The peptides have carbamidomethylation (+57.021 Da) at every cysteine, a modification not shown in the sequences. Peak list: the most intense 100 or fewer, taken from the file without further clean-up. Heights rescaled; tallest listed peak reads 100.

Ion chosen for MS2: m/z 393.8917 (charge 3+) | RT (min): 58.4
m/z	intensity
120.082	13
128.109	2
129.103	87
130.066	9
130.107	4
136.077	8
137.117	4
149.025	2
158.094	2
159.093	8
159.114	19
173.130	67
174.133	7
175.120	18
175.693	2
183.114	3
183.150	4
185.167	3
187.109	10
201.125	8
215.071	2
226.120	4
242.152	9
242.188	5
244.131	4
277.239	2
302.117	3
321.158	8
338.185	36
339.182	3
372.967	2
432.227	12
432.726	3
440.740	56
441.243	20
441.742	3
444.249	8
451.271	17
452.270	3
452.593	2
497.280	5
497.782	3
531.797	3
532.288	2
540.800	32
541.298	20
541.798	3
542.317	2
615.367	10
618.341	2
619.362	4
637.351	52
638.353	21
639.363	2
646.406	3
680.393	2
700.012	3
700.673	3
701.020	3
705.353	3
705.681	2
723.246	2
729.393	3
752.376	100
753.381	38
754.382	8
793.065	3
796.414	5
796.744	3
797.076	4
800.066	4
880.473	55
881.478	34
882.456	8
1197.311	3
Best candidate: VSIKDWIYR
Reliability: very strong, 99%
Alternative assignments: none close
Chemical formula: C56H86N14O14
Theoretical neutral mass: 1178.6448 Da
Matched intensity: 76%
Backbone bonds with an ion: 8 of 8
Source protein: Integrator complex subunit 2 (INTS2, Q9H0H0)
Position in protein: 571-579
Organism: Homo sapiens
Measured neutral mass: 1178.653 Da
Order not shown by the fragments: none
Labelled peaks: 752.376 = y5, 173.130 = internal SI-28, 440.740 = y6^2, 880.473 = y6, 637.351 = y4, 753.381 = y5 iso1, 338.185 = y2, 881.478 = y6 iso1, 540.800 = y8^2, 638.353 = y4 iso1, 541.298 = y8^2 iso1, 441.243 = y6^2 iso1, 159.114 = a2, 175.120 = y1, 451.271 = y3, 432.227 = y6-17^2, 187.109 = b2, 321.158 = y2-17, 159.093 = W immonium, 444.249 = internal SIKD, 201.125 = internal SI, 754.382 = y5 iso2, 136.077 = Y immonium, 174.133 = internal SI-28 iso1, 242.188 = internal IK, 497.280 = y7^2, 244.131 = internal KD, 302.117 = internal DW, 441.742 = y6^2 iso2, 432.726 = y6-17^2 iso1, 183.114 = internal SI-18, 452.270 = y3 iso1, 541.798 = y8^2 iso2, 497.782 = y7^2 iso1, 729.393 = b6, 531.797 = y8-18^2, 532.288 = y8-17^2, 158.094 = y1-17

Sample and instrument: The sample originates from Homo sapiens. Recorded for this sample: extract: whole proteome; method: triplex SILAC (light/medium/heavy), basic reversed-phase fractionation, Q Exactive; silac mix: light DMSO, medium lenalidomide 1 uM, heavy lenalidomide 10 uM; fraction: 21. The proteins had been digested by trypsin. The technique used to fragment the peptides was HCD.